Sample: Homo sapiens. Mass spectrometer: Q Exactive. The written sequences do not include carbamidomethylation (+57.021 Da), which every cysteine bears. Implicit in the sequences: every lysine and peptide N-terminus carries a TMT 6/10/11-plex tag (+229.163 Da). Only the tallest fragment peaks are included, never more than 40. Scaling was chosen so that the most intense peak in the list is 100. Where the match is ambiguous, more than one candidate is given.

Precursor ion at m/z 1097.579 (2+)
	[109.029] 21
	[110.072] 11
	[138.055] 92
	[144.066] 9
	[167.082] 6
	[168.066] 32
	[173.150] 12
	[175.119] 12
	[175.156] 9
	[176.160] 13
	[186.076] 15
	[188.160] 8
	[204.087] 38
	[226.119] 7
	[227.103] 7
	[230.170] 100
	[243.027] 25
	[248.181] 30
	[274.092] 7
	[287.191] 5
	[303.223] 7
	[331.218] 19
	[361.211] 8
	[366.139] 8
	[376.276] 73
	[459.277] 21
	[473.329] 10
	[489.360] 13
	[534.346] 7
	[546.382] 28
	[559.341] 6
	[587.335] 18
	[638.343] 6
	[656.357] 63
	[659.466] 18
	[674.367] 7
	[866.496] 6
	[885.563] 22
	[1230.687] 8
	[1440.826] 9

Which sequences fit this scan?
TQQS[+79.9663]PISNGSPELGIK
Estimated probability: 0.98

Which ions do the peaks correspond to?
230.170: whole tag | 303.223: a1 | 331.218: b1 | 376.276: y1 | 459.277: b2 | 489.360: y2 | 546.382: y3 | 559.341: a3 | 587.335: b3 | 656.357: b4-98 | 659.466: y4 | 866.496: b6-98 | 885.563: y6 | 1230.687: y10 | 1440.826: y12

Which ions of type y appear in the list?
y1, y2, y3, y4, y6, y10 and y12.

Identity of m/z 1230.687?
mz=1230.687; ion=y10; description=the last 10 residues (SNGSPELGIK), charge 1+

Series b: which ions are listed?
b1, b2 and b3.

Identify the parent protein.
ETS-related transcription factor Elf-2 (ELF2, Q15723), residues 182 to 197.